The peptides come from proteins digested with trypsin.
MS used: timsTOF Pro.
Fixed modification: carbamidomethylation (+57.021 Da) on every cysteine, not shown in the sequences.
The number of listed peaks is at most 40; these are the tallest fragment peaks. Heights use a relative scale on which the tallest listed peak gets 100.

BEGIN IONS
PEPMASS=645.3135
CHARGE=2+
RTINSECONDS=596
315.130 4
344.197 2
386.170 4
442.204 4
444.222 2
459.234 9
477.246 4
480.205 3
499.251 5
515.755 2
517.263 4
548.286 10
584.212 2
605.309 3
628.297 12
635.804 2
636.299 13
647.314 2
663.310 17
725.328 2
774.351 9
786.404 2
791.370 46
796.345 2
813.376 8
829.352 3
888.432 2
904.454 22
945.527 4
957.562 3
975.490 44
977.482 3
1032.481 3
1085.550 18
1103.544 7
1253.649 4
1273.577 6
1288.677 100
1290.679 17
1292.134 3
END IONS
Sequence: GEQALQDAW(+15.99)QK
Confidence in the match: moderate, 75%
Lower-ranked matches: something else - very weak, 25%
Marked peaks: 315.130: b3, 386.170: b4, 459.234: y3-H2O, 477.246: y3, 499.251: b5, 548.286: y4, 636.299: p-H2O^2+, 663.310: y5, 791.370: y6, 796.345: b8-NH3, 813.376: b8, 904.454: y7, 975.490: y8, 1103.544: y9